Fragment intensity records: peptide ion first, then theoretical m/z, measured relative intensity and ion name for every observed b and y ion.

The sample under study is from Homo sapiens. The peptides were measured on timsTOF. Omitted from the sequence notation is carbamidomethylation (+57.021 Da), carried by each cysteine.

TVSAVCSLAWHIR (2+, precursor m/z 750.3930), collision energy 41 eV
[
288.155 <588> [b3]
288.203 <627> [y2]
359.193 <578> [b4]
425.262 <999> [y3]
458.261 <196> [b5]
611.341 <970> [y4]
618.292 <255> [b6]
682.378 <500> [y5]
795.462 <803> [y6]
818.408 <979> [b8]
882.494 <607> [y7]
1042.525 <803> [y8]
1212.631 <362> [y10]
1299.663 <607> [y11]
]

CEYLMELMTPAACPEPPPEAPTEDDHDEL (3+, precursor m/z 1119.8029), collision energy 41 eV
[
453.144 <585> [b3]
566.228 <486> [b4]
571.236 <576> [y10^2]
697.268 <477> [b5]
732.810 <855> [y13^2]
743.284 <657> [y6]
781.336 <999> [y14^2]
826.311 <756> [b6]
894.384 <468> [y16^2]
939.395 <792> [b7]
974.399 <693> [y17^2]
1009.918 <423> [y18^2]
1070.427 <342> [y9]
1070.436 <756> [b8]
1093.963 <792> [y20^2]
1141.464 <603> [y10]
1144.487 <270> [y21^2]
1171.483 <720> [b9]
1266.549 <639> [y23^2]
1331.070 <603> [y24^2]
1367.560 <216> [y12]
1464.613 <162> [y13]
1561.665 <234> [y14]
1570.641 <585> [b13]
]

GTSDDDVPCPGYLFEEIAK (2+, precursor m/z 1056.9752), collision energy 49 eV
[
218.150 <999> [y2]
460.277 <727> [y4]
476.162 <421> [b5]
589.319 <228> [y5]
591.189 <394> [b6]
690.258 <657> [b7]
736.388 <473> [y6]
849.472 <456> [y7]
947.341 <193> [b9]
1012.535 <342> [y8]
1069.556 <315> [y9]
1166.609 <359> [y10]
1423.693 <307> [y12]
]

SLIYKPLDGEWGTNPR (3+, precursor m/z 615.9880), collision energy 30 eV
[
314.207 <683> [b3]
365.685 <654> [y6^2]
386.215 <270> [y3]
477.271 <548> [b4]
487.262 <383> [y4]
544.284 <511> [y5]
558.800 <999> [b10^2]
621.299 <714> [y11^2]
685.347 <556> [y12^2]
730.363 <406> [y6]
766.878 <661> [y13^2]
823.420 <571> [y14^2]
916.427 <330> [y8]
1031.454 <458> [y9]
1116.594 <503> [b10]
1241.591 <165> [y11]
]

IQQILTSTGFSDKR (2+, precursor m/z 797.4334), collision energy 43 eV
[
242.150 <395> [b2]
303.214 <305> [y2]
370.208 <903> [b3]
418.241 <999> [y3]
483.293 <269> [b4]
505.273 <287> [y4]
596.377 <54> [b5]
652.341 <287> [y5]
697.424 <652> [b6]
709.363 <455> [y6]
810.410 <215> [y7]
897.442 <335> [y8]
998.490 <568> [y9]
1089.594 <287> [b10]
1111.574 <712> [y10]
1224.658 <180> [y11]
1291.653 <305> [b12]
1352.717 <120> [y12]
]

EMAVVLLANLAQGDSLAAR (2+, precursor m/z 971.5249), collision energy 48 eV
[
317.193 <592> [y3]
332.127 <296> [b3]
430.277 <274> [y4]
431.196 <725> [b4]
517.309 <215> [y5]
530.264 <540> [b5]
643.348 <888> [b6]
689.358 <474> [y7]
756.432 <370> [b7]
817.416 <340> [y8]
827.470 <999> [b8]
888.453 <414> [y9]
941.512 <67> [b9]
1001.537 <318> [y10]
1054.597 <444> [b10]
1115.580 <659> [y11]
1125.634 <252> [b11]
1186.617 <451> [y12]
1299.702 <318> [y13]
1412.786 <533> [y14]
]

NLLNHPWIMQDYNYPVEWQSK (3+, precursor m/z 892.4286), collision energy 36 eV
[
234.145 <479> [y2]
341.218 <383> [b3]
437.227 <712> [y7^2]
548.283 <417> [y4]
592.320 <390> [b5]
677.325 <137> [y5]
681.835 <370> [b11^2]
763.366 <390> [b12^2]
776.394 <486> [y6]
873.446 <999> [y7]
901.920 <520> [b14^2]
988.536 <356> [b8]
1036.510 <342> [y8]
1362.662 <164> [b11]
]

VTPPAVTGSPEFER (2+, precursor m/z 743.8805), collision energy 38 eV
[
451.230 <613> [y3]
466.266 <839> [b5]
565.334 <470> [b6]
666.382 <84> [b7]
677.325 <495> [y5]
723.404 <160> [b8]
764.357 <269> [y6]
821.379 <395> [y7]
922.427 <999> [y8]
1021.495 <890> [y9]
1036.531 <378> [b11]
1092.532 <512> [y10]
1189.585 <630> [y11]
1286.638 <176> [y12]
]